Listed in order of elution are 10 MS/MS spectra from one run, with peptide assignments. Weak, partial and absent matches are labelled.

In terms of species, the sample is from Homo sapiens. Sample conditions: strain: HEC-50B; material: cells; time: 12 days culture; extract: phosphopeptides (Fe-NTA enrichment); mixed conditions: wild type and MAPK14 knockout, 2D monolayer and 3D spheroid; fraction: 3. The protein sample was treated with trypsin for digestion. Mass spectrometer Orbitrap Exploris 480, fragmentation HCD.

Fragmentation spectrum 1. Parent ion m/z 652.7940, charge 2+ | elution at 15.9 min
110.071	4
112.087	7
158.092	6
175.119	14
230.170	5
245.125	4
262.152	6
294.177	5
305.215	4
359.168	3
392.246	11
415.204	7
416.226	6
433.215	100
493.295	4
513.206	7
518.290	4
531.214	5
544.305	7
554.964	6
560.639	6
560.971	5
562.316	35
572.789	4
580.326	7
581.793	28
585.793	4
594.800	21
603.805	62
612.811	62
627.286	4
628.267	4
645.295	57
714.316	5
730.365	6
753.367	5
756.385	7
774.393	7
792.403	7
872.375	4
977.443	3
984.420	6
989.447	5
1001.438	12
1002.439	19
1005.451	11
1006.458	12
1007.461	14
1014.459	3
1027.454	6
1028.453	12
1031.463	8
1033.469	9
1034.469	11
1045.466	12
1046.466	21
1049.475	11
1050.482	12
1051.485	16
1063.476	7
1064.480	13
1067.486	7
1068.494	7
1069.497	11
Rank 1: [TMTpro]-STS[Phospho]PDGNSR [99%]
Modified residues: a TMTpro tag on the N-terminus and phosphorylation on S3 | Precursor mass error: +0.3 ppm | From protein: Inactive tyrosine-protein kinase PRAG1 (PRAG1, Q86YV5) | Protein positions: 146-154
Fragment ions:
110.071	4	unknown
112.087	7	Imm-R-17
158.092	6	y1-17
175.119	14	y1
230.170	5	unknown
245.125	4	y2-17
262.152	6	y2
294.177	5	unknown
305.215	4	intact tag
359.168	3	y3-17
392.246	11	b1
415.204	7	y4-18
416.226	6	unknown
433.215	100	y4
493.295	4	b2
513.206	7	unknown
518.290	4	unknown
531.214	5	y5-17
544.305	7	unknown
554.964	6	unknown
560.639	6	unknown
560.971	5	unknown
562.316	35	b3-98
572.789	4	unknown
580.326	7	unknown
581.793	28	unknown
585.793	4	unknown
594.800	21	unknown
603.805	62	precursor-98^2
612.811	62	unknown
627.286	4	y6-18
628.267	4	y6-17
645.295	57	y6
714.316	5	y7-98
730.365	6	unknown
753.367	5	unknown
756.385	7	unknown
774.393	7	b5-98
792.403	7	unknown
872.375	4	b5
977.443	3	unknown
984.420	6	unknown
989.447	5	unknown
1001.438	12	unknown
1002.439	19	unknown
1005.451	11	unknown
1006.458	12	unknown
1007.461	14	unknown
1014.459	3	unknown
1027.454	6	unknown
1028.453	12	unknown
1031.463	8	unknown
1033.469	9	unknown
1034.469	11	unknown
1045.466	12	unknown
1046.466	21	unknown
1049.475	11	unknown
1050.482	12	unknown
1051.485	16	unknown
1063.476	7	unknown
1064.480	13	unknown
1067.486	7	unknown
1068.494	7	unknown
1069.497	11	unknown

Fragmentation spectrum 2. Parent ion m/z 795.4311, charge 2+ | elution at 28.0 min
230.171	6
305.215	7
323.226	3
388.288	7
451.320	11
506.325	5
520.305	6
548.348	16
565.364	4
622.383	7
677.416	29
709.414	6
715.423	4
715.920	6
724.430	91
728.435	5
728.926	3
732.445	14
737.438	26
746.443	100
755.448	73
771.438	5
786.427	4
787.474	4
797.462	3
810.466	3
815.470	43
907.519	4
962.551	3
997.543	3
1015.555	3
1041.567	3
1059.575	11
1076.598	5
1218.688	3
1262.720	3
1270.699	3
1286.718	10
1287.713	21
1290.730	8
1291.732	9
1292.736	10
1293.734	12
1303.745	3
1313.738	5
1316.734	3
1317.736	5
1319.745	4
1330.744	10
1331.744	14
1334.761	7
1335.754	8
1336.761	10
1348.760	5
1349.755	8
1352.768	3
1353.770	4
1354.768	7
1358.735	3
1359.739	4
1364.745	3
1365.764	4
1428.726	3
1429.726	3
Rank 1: [TMTpro]-SRPTS[Phospho]PEK[TMTpro] [90%] / [TMTpro]-SRPT[Phospho]SPEK[TMTpro] [5%]
The site of the modification is ambiguous.
Modified residues: a TMTpro tag on the N-terminus, phosphorylation on S5 and a TMTpro tag on K8 | Precursor mass error: +0.3 ppm | From protein: Protein transport protein Sec16A (SEC16A, O15027) | Protein positions: 1437-1444
Fragment ions, assuming the first:
230.171	6	unknown
305.215	7	intact tag
323.226	3	unknown
388.288	7	unknown
451.320	11	y1
506.325	5	unknown
520.305	6	unknown
548.348	16	b2
565.364	4	unknown
622.383	7	unknown
677.416	29	y3
709.414	6	unknown
715.423	4	unknown
715.920	6	unknown
724.430	91	unknown
728.435	5	b4-18
728.926	3	unknown
732.445	14	unknown
737.438	26	unknown
746.443	100	b4
755.448	73	unknown
771.438	5	unknown
786.427	4	precursor-18^2
787.474	4	unknown
797.462	3	unknown
810.466	3	unknown
815.470	43	b5-98
907.519	4	unknown
962.551	3	unknown
997.543	3	unknown
1015.555	3	unknown
1041.567	3	b7-98
1059.575	11	unknown
1076.598	5	unknown
1218.688	3	unknown
1262.720	3	unknown
1270.699	3	unknown
1286.718	10	unknown
1287.713	21	unknown
1290.730	8	unknown
1291.732	9	unknown
1292.736	10	unknown
1293.734	12	unknown
1303.745	3	unknown
1313.738	5	unknown
1316.734	3	unknown
1317.736	5	unknown
1319.745	4	unknown
1330.744	10	unknown
1331.744	14	unknown
1334.761	7	unknown
1335.754	8	unknown
1336.761	10	unknown
1348.760	5	unknown
1349.755	8	unknown
1352.768	3	unknown
1353.770	4	unknown
1354.768	7	unknown
1358.735	3	unknown
1359.739	4	unknown
1364.745	3	unknown
1365.764	4	unknown
1428.726	3	unknown
1429.726	3	unknown

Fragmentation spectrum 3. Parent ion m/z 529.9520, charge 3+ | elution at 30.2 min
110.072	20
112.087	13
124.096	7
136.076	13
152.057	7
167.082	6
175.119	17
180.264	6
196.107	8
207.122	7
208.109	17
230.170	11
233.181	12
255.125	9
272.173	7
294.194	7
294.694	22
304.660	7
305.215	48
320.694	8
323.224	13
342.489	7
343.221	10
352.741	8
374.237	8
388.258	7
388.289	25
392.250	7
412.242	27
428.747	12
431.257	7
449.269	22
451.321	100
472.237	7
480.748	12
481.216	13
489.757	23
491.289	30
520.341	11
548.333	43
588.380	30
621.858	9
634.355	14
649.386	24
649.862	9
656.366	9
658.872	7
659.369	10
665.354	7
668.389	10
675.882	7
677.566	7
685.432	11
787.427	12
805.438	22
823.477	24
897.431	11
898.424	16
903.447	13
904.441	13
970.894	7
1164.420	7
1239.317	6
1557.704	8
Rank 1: [TMTpro]-SGVTSS[Phospho]PHK[TMTpro] [80%] / [TMTpro]-SGVTS[Phospho]SPHK[TMTpro] [20%]
The site of the modification is ambiguous.
From protein: Microtubule cross-linking factor 1 (MTCL1, Q9Y4B5) | Protein positions: 1656-1664
Fragment ions, assuming the first:
110.072	20	Imm-H
112.087	13	unknown
124.096	7	unknown
136.076	13	unknown
152.057	7	unknown
167.082	6	unknown
175.119	17	unknown
180.264	6	unknown
196.107	8	unknown
207.122	7	unknown
208.109	17	unknown
230.170	11	unknown
233.181	12	unknown
255.125	9	unknown
272.173	7	unknown
294.194	7	unknown
294.694	22	y2^2
304.660	7	unknown
305.215	48	intact tag
320.694	8	unknown
323.224	13	unknown
342.489	7	unknown
343.221	10	y3^2
352.741	8	unknown
374.237	8	unknown
388.258	7	unknown
388.289	25	unknown
392.250	7	b1
412.242	27	unknown
428.747	12	unknown
431.257	7	b2-18
449.269	22	b2
451.321	100	y1
472.237	7	unknown
480.748	12	unknown
481.216	13	unknown
489.757	23	unknown
491.289	30	unknown
520.341	11	a3
548.333	43	b3
588.380	30	y2
621.858	9	unknown
634.355	14	unknown
649.386	24	b4
649.862	9	unknown
656.366	9	unknown
658.872	7	unknown
659.369	10	unknown
665.354	7	unknown
668.389	10	unknown
675.882	7	unknown
677.566	7	unknown
685.432	11	y3
787.427	12	unknown
805.438	22	b6-98
823.477	24	unknown
897.431	11	unknown
898.424	16	unknown
903.447	13	unknown
904.441	13	unknown
970.894	7	unknown
1164.420	7	unknown
1239.317	6	unknown
1557.704	8	unknown

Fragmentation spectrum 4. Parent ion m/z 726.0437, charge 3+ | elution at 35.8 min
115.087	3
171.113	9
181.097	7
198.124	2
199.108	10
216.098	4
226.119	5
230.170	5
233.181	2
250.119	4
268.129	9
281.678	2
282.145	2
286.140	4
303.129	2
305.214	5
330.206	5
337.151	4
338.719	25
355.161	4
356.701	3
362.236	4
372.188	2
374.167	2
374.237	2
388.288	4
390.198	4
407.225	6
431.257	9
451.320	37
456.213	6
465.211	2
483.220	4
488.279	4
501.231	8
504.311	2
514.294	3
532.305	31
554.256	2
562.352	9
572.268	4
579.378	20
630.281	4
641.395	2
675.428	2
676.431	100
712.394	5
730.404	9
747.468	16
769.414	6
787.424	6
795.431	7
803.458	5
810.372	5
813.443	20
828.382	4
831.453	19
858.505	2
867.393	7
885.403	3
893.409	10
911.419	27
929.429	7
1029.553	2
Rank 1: [TMTpro]-GS[Phospho]TPTTPTSSQAPQK[TMTpro] [60%] / [TMTpro]-GST[Phospho]PTTPTSSQAPQK[TMTpro] [40%]
The site of the modification is ambiguous.
From protein: Nuclear pore complex protein Nup214 (NUP214, P35658) | Protein positions: 432-446
Fragment ions, assuming the first:
115.087	3	unknown
171.113	9	internal TP-28
181.097	7	internal TP-18
198.124	2	internal PQ-28
199.108	10	internal TP
216.098	4	internal SQ
226.119	5	internal PQ
230.170	5	unknown
233.181	2	unknown
250.119	4	unknown
268.129	9	internal PTS-18
281.678	2	y2-17^2
282.145	2	unknown
286.140	4	internal PTS
303.129	2	internal SSQ
305.214	5	intact tag
330.206	5	y3-17^2
337.151	4	unknown
338.719	25	y3^2
355.161	4	unknown
356.701	3	unknown
362.236	4	b1
372.188	2	unknown
374.167	2	internal SSQA
374.237	2	y4^2
388.288	4	unknown
390.198	4	unknown
407.225	6	unknown
431.257	9	b2-98
451.320	37	y1
456.213	6	unknown
465.211	2	unknown
483.220	4	unknown
488.279	4	unknown
501.231	8	internal PTSSQ
504.311	2	unknown
514.294	3	unknown
532.305	31	b3-98
554.256	2	unknown
562.352	9	y2-17
572.268	4	internal PTSSQA
579.378	20	y2
630.281	4	b3
641.395	2	unknown
675.428	2	unknown
676.431	100	y3
712.394	5	unknown
730.404	9	b5-98
747.468	16	y4
769.414	6	unknown
787.424	6	unknown
795.431	7	unknown
803.458	5	unknown
810.372	5	b5-18
813.443	20	unknown
828.382	4	b5
831.453	19	b6-98
858.505	2	y5-17
867.393	7	unknown
885.403	3	unknown
893.409	10	unknown
911.419	27	b6-18
929.429	7	b6
1029.553	2	b8-98

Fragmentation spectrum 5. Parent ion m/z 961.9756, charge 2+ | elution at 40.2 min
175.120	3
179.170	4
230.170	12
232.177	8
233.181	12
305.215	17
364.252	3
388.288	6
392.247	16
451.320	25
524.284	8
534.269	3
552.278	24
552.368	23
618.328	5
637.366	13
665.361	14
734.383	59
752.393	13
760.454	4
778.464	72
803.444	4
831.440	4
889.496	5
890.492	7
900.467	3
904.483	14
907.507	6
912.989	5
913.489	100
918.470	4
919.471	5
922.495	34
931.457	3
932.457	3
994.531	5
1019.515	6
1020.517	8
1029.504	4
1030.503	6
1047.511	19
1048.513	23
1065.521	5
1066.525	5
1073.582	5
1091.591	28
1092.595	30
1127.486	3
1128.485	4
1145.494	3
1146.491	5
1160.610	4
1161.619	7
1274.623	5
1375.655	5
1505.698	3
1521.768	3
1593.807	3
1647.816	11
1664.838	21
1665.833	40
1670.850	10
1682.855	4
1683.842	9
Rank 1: [TMTpro]-SC[Carbamidomethyl]IS[Phospho]PSEPETK[TMTpro] [98%]
Modified residues: a TMTpro tag on the N-terminus, carbamidomethylation on C2, phosphorylation on S4 and a TMTpro tag on K11 | Precursor mass error: +0.7 ppm | From protein: E3 ubiquitin-protein ligase DTX3L (DTX3L, Q8TDB6) | Protein positions: 218-228
Fragment ions:
175.120	3	unknown
179.170	4	unknown
230.170	12	unknown
232.177	8	unknown
233.181	12	unknown
305.215	17	intact tag
364.252	3	a1
388.288	6	unknown
392.247	16	b1
451.320	25	y1
524.284	8	a2
534.269	3	b2-18
552.278	24	b2
552.368	23	y2
618.328	5	unknown
637.366	13	a3
665.361	14	b3
734.383	59	b4-98
752.393	13	unknown
760.454	4	y4-18
778.464	72	y4
803.444	4	unknown
831.440	4	b5-98
889.496	5	y5-18
890.492	7	unknown
900.467	3	unknown
904.483	14	unknown
907.507	6	y5
912.989	5	precursor-98^2
913.489	100	unknown
918.470	4	b6-98
919.471	5	unknown
922.495	34	unknown
931.457	3	unknown
932.457	3	unknown
994.531	5	y6
1019.515	6	unknown
1020.517	8	unknown
1029.504	4	unknown
1030.503	6	unknown
1047.511	19	b7-98
1048.513	23	b7-98+i
1065.521	5	unknown
1066.525	5	unknown
1073.582	5	y7-18
1091.591	28	y7
1092.595	30	y7+i
1127.486	3	b7-18
1128.485	4	b7-18+i
1145.494	3	b7
1146.491	5	unknown
1160.610	4	y8-98
1161.619	7	unknown
1274.623	5	unknown
1375.655	5	unknown
1505.698	3	unknown
1521.768	3	unknown
1593.807	3	unknown
1647.816	11	unknown
1664.838	21	unknown
1665.833	40	unknown
1670.850	10	unknown
1682.855	4	unknown
1683.842	9	unknown

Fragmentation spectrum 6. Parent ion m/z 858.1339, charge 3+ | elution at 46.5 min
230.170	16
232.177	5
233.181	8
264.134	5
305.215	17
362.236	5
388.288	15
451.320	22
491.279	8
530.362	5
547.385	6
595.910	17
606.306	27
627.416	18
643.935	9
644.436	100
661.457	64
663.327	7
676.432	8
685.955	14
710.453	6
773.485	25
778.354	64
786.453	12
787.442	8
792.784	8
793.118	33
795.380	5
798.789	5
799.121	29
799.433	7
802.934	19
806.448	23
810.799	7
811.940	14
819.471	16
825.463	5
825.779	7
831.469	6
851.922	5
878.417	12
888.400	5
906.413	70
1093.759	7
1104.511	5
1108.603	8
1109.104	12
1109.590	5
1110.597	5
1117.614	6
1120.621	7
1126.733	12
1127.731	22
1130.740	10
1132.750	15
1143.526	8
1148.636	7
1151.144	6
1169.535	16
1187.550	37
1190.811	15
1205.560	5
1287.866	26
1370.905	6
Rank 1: [TMTpro]-GEDGDQPTT[Phospho]PPK[TMTpro]PLK[TMTpro] [99%]
Modified residues: a TMTpro tag on the N-terminus, phosphorylation on T9, a TMTpro tag on K12 and a TMTpro tag on K15 | Precursor mass error: +1.2 ppm | From protein: DNA ligase 1 (LIG1, P18858) | Protein positions: 175-189
Fragment ions:
230.170	16	unknown
232.177	5	unknown
233.181	8	unknown
264.134	5	unknown
305.215	17	intact tag
362.236	5	b1
388.288	15	unknown
451.320	22	y1
491.279	8	b2
530.362	5	internal PK[TMTpro]
547.385	6	y4^2
595.910	17	y5^2
606.306	27	b3
627.416	18	internal PPK[TMTpro]
643.935	9	unknown
644.436	100	y6^2
661.457	64	y3
663.327	7	b4
676.432	8	unknown
685.955	14	y7-98^2
710.453	6	unknown
773.485	25	unknown
778.354	64	b5
786.453	12	unknown
787.442	8	unknown
792.784	8	unknown
793.118	33	unknown
795.380	5	unknown
798.789	5	unknown
799.121	29	unknown
799.433	7	unknown
802.934	19	unknown
806.448	23	unknown
810.799	7	unknown
811.940	14	unknown
819.471	16	unknown
825.463	5	unknown
825.779	7	unknown
831.469	6	unknown
851.922	5	unknown
878.417	12	a6
888.400	5	b6-18
906.413	70	b6
1093.759	7	y4
1104.511	5	b8
1108.603	8	unknown
1109.104	12	unknown
1109.590	5	unknown
1110.597	5	unknown
1117.614	6	unknown
1120.621	7	unknown
1126.733	12	unknown
1127.731	22	unknown
1130.740	10	unknown
1132.750	15	unknown
1143.526	8	unknown
1148.636	7	unknown
1151.144	6	unknown
1169.535	16	unknown
1187.550	37	b9-98
1190.811	15	y5
1205.560	5	unknown
1287.866	26	y6
1370.905	6	y7-98

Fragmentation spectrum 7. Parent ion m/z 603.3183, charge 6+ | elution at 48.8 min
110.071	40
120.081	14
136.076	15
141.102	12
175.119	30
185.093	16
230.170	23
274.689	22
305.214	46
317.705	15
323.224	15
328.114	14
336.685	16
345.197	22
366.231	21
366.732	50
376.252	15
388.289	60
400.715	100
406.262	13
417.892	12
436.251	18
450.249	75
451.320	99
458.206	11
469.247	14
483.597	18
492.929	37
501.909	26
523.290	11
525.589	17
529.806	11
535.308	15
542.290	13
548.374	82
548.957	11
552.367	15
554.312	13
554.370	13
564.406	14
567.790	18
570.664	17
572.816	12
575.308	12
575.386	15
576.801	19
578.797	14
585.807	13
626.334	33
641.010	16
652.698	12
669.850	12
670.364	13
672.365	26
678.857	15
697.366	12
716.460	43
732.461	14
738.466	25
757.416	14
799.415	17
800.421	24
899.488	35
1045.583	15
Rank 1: [TMTpro]-TEHQVPSS[Phospho]VSSPDDAM[Oxidation]VSPLK[TMTpro]PAPK[TMTpro] at M+2 [55%] / [TMTpro]-TEHQVPSSVSS[Phospho]PDDAM[Oxidation]VSPLK[TMTpro]PAPK[TMTpro] at M+2 [20%] / [TMTpro]-TEHQVPS[Phospho]SVSSPDDAM[Oxidation]VSPLK[TMTpro]PAPK[TMTpro] at M+2 [5%] / [TMTpro]-TEHQVPSSVS[Phospho]SPDDAM[Oxidation]VSPLK[TMTpro]PAPK[TMTpro] at M+2 [5%]
The site of the modification is ambiguous.
From protein: Cordon-bleu protein-like 1 (COBLL1, Q53SF7) | Protein positions: 804-828
Fragment ions, assuming the first:
110.071	40	Imm-H
120.081	14	unknown
136.076	15	unknown
141.102	12	unknown
175.119	30	unknown
185.093	16	internal PS
230.170	23	unknown
274.689	22	y2^2
305.214	46	intact tag
317.705	15	unknown
323.224	15	unknown
328.114	14	internal PDD
336.685	16	b3^2
345.197	22	unknown
366.231	21	unknown
366.732	50	unknown
376.252	15	unknown
388.289	60	unknown
400.715	100	b4^2
406.262	13	b1
417.892	12	unknown
436.251	18	unknown
450.249	75	b5^2
451.320	99	y1
458.206	11	unknown
469.247	14	unknown
483.597	18	unknown
492.929	37	unknown
501.909	26	unknown
523.290	11	unknown
525.589	17	unknown
529.806	11	unknown
535.308	15	b2
542.290	13	b7^2
548.374	82	y2
548.957	11	unknown
552.367	15	unknown
554.312	13	unknown
554.370	13	unknown
564.406	14	unknown
567.790	18	unknown
570.664	17	unknown
572.816	12	unknown
575.308	12	unknown
575.386	15	unknown
576.801	19	b8-98^2
578.797	14	unknown
585.807	13	unknown
626.334	33	b9-98^2
641.010	16	unknown
652.698	12	unknown
669.850	12	b10-98^2
670.364	13	unknown
672.365	26	b3
678.857	15	unknown
697.366	12	unknown
716.460	43	y4
732.461	14	unknown
738.466	25	unknown
757.416	14	unknown
799.415	17	unknown
800.421	24	b4
899.488	35	b5
1045.583	15	y14^2

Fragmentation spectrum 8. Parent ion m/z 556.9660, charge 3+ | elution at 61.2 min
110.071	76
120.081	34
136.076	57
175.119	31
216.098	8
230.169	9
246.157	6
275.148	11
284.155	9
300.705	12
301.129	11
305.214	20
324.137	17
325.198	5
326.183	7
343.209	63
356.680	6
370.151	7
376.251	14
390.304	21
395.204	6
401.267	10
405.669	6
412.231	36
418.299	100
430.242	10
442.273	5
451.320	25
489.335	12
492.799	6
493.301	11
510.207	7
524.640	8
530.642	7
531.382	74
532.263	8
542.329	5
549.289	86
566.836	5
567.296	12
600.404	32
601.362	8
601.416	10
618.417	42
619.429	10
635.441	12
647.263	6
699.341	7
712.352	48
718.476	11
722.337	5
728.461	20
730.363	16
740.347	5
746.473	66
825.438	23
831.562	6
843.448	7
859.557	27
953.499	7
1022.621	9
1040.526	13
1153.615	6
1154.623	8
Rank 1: [TMTpro]-LLSQLYHS[Phospho]PAR [99%]
Modified residues: a TMTpro tag on the N-terminus and phosphorylation on S8 | Precursor mass error: +2.4 ppm | From protein: ELAV-like protein 1 (ELAVL1, Q15717) | Protein positions: 195-205
Fragment ions:
110.071	76	Imm-H
120.081	34	unknown
136.076	57	Imm-Y
175.119	31	y1
216.098	8	internal SQ
230.169	9	unknown
246.157	6	y2
275.148	11	y5-98^2
284.155	9	unknown
300.705	12	unknown
301.129	11	internal YH
305.214	20	intact tag
324.137	17	y5^2
325.198	5	y3-18
326.183	7	y3-17
343.209	63	y3
356.680	6	y6-98^2
370.151	7	unknown
376.251	14	unknown
390.304	21	a1
395.204	6	unknown
401.267	10	unknown
405.669	6	y6^2
412.231	36	y4-98
418.299	100	b1
430.242	10	unknown
442.273	5	unknown
451.320	25	unknown
489.335	12	unknown
492.799	6	unknown
493.301	11	unknown
510.207	7	y4
524.640	8	unknown
530.642	7	unknown
531.382	74	b2
532.263	8	unknown
542.329	5	unknown
549.289	86	y5-98
566.836	5	unknown
567.296	12	unknown
600.404	32	b3-18
601.362	8	unknown
601.416	10	unknown
618.417	42	b3
619.429	10	unknown
635.441	12	unknown
647.263	6	y5
699.341	7	unknown
712.352	48	y6-98
718.476	11	a4
722.337	5	unknown
728.461	20	b4-18
730.363	16	unknown
740.347	5	unknown
746.473	66	b4
825.438	23	y7-98
831.562	6	a5
843.448	7	unknown
859.557	27	b5
953.499	7	y8-98
1022.621	9	b6
1040.526	13	y9-98
1153.615	6	y10-98
1154.623	8	y10-98+i

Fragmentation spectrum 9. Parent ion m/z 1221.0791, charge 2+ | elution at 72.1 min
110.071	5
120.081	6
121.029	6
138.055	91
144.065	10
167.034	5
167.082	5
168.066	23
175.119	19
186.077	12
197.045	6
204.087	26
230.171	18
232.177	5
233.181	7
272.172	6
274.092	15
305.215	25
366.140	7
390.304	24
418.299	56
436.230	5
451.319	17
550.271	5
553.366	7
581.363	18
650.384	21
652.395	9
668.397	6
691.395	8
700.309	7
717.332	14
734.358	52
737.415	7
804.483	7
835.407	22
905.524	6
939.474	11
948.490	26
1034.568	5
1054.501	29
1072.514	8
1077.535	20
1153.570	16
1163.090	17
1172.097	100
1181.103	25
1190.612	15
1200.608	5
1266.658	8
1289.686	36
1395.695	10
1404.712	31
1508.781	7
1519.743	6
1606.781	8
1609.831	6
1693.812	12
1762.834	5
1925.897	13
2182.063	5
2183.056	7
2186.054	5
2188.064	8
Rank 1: [TMTpro]-LYSS[Phospho]SDDVIELTPSNFNR [50%] / [TMTpro]-LYS[Phospho]SSDDVIELTPSNFNR [40%] / [TMTpro]-LYSSS[Phospho]DDVIELTPSNFNR [5%]
The site of the modification is ambiguous.
From protein: Protein disulfide-isomerase A6 (PDIA6, Q15084) | Protein positions: 20-37
Fragment ions, assuming the first:
110.071	5	unknown
120.081	6	Imm-F
121.029	6	unknown
138.055	91	unknown
144.065	10	unknown
167.034	5	unknown
167.082	5	unknown
168.066	23	unknown
175.119	19	y1
186.077	12	unknown
197.045	6	unknown
204.087	26	unknown
230.171	18	unknown
232.177	5	unknown
233.181	7	unknown
272.172	6	unknown
274.092	15	unknown
305.215	25	intact tag
366.140	7	unknown
390.304	24	a1
418.299	56	b1
436.230	5	y3
451.319	17	unknown
550.271	5	y4
553.366	7	a2
581.363	18	b2
650.384	21	b3-18
652.395	9	unknown
668.397	6	b3
691.395	8	unknown
700.309	7	unknown
717.332	14	y6-17
734.358	52	y6
737.415	7	b4-98
804.483	7	unknown
835.407	22	unknown
905.524	6	unknown
939.474	11	b6-98
948.490	26	y8
1034.568	5	unknown
1054.501	29	b7-98
1072.514	8	unknown
1077.535	20	y9
1153.570	16	b8-98
1163.090	17	unknown
1172.097	100	precursor-98^2
1181.103	25	unknown
1190.612	15	y10
1200.608	5	unknown
1266.658	8	b9-98
1289.686	36	y11
1395.695	10	b10-98
1404.712	31	y12
1508.781	7	b11-98
1519.743	6	y13
1606.781	8	unknown
1609.831	6	b12-98
1693.812	12	unknown
1762.834	5	y16-98
1925.897	13	y17-98
2182.063	5	unknown
2183.056	7	unknown
2186.054	5	unknown
2188.064	8	unknown

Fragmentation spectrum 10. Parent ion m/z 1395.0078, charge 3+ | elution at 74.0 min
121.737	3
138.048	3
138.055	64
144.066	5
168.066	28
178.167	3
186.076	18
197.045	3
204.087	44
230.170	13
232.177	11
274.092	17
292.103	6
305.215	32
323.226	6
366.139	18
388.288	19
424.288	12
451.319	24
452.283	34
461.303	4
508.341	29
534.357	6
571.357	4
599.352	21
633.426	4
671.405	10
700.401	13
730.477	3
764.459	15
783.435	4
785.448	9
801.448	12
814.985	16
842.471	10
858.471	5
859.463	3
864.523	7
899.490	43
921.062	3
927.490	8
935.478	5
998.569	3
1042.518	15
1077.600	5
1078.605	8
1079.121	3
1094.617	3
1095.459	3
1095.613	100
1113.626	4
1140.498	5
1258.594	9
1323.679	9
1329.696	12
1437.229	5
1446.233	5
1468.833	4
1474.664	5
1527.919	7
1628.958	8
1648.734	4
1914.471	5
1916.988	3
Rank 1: [TMTpro]-FFTTGS[Phospho]DSESESSLS[Phospho]GEELVTK[TMTpro]PVGGNYGK[TMTpro] at M+1 [65%] / [TMTpro]-FFTTGS[Phospho]DSESESS[Phospho]LSGEELVTK[TMTpro]PVGGNYGK[TMTpro] at M+1 [15%] / [TMTpro]-FFTTGS[Phospho]DSESES[Phospho]SLSGEELVTK[TMTpro]PVGGNYGK[TMTpro] at M+1 [15%]
The site of the modification is ambiguous.
Fragment ions, assuming the first:
121.737	3	unknown
138.048	3	unknown
138.055	64	unknown
144.066	5	unknown
168.066	28	unknown
178.167	3	unknown
186.076	18	unknown
197.045	3	unknown
204.087	44	unknown
230.170	13	unknown
232.177	11	unknown
274.092	17	unknown
292.103	6	unknown
305.215	32	intact tag
323.226	6	unknown
366.139	18	unknown
388.288	19	unknown
424.288	12	a1
451.319	24	y1
452.283	34	b1
461.303	4	unknown
508.341	29	y2
534.357	6	internal TK[TMTpro]
571.357	4	a2
599.352	21	b2
633.426	4	internal VTK[TMTpro]
671.405	10	y3
700.401	13	b3
730.477	3	internal VTK[TMTpro]P
764.459	15	y9^2
783.435	4	b4-18
785.448	9	y4
801.448	12	b4
814.985	16	y10^2
842.471	10	y5
858.471	5	b5
859.463	3	unknown
864.523	7	y11^2
899.490	43	y6
921.062	3	y12^2
927.490	8	b6-98
935.478	5	unknown
998.569	3	y7
1042.518	15	b7-98
1077.600	5	unknown
1078.605	8	y15^2
1079.121	3	unknown
1094.617	3	unknown
1095.459	3	unknown
1095.613	100	y8
1113.626	4	unknown
1140.498	5	b7
1258.594	9	b9-98
1323.679	9	unknown
1329.696	12	unknown
1437.229	5	unknown
1446.233	5	unknown
1468.833	4	unknown
1474.664	5	b11-98
1527.919	7	y9
1628.958	8	y10
1648.734	4	b13-98
1914.471	5	unknown
1916.988	3	unknown